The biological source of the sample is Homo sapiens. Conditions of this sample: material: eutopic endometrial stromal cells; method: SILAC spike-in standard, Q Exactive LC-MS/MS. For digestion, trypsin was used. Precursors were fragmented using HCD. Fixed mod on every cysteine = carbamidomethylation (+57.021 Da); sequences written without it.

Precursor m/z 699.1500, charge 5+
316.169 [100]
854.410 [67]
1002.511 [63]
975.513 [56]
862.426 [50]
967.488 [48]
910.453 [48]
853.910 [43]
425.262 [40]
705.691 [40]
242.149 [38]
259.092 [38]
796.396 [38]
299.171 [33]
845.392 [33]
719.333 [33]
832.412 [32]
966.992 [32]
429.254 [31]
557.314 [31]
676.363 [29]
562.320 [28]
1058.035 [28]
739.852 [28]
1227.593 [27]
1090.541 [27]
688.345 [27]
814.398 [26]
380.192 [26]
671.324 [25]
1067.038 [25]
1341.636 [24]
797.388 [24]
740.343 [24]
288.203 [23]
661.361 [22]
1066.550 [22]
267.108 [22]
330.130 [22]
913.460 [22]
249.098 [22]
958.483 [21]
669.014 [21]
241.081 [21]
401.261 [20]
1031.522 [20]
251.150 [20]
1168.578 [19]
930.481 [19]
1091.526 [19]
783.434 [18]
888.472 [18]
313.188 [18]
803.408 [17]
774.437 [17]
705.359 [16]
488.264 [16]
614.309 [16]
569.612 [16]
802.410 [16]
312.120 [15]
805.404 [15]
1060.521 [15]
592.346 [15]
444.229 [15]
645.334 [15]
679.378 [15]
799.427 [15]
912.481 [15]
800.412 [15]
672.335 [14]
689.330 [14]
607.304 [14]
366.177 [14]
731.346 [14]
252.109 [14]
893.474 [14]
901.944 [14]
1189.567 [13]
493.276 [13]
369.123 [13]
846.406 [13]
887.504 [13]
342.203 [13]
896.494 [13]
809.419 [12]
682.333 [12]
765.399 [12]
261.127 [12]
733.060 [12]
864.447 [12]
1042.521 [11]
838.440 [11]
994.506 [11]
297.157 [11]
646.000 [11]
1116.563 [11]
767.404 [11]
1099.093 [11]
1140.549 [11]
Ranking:
* MALIQMGSVEEAVQ[+0.9840]ALIDLHNHDLGENHHLR (confidence 85%)
* MALIQMGSVEEAVQALIDLHNHDLGENHHLR with an M+1 precursor (confidence 10%)
Either deamidation, or the instrument picked a heavier isotope.
Molecular formula: C149H239N45O48S2
Precursor mass error: +1.4 ppm
Bonds covered: 26 of 30
Protein match: Polypyrimidine tract-binding protein 1 (PTBP1, P26599)
Location: 519-549
Organism: Homo sapiens
Residues whose order the peaks leave open: M1-L3, G7-S8, L30-R31
Interpreted peaks (first sequence): 241.081 internal-EE-H2O | 242.149 internal-IQ | 251.150 internal-LH | 252.109 internal-HN | 259.092 internal-EE | 288.203 y2 | 312.120 internal-EEA-H2O | 316.169 b3 | 330.130 internal-EEA | 342.203 internal-LID | 366.177 internal-DLH | 401.261 a4 | 425.262 y3 | 429.254 b4 | 488.264 y8 2+ | 557.314 b5 | 562.320 y4 | 569.612 y14 3+ | 607.304 y15 3+ | 614.309 y10 2+ | 671.324 y11 2+ | 676.363 y5 | 688.345 b6 | 731.346 y12-NH3 2+ | 739.852 y12 2+ | 796.396 y13 2+ | 805.404 y6 | 814.398 b8-H2O | 832.412 b8 | 845.392 y7-NH3 | 853.910 y14 2+ | 854.410 y22 3+ | 862.426 y7 | 901.944 y15-NH3 2+ | 910.453 y15 2+ | 913.460 b9-H2O | 958.483 y8-NH3 | 966.992 y16 2+ | 967.488 y16 2+ iso1 | 975.513 y8 | 1002.511 y17 2+ | 1042.521 b10-H2O | 1058.035 y18-H2O 2+ | 1060.521 b10 | 1067.038 y18 2+ | 1090.541 y9 | 1116.563 y19 2+ | 1189.567 b11 | 1227.593 y10 | 1341.636 y11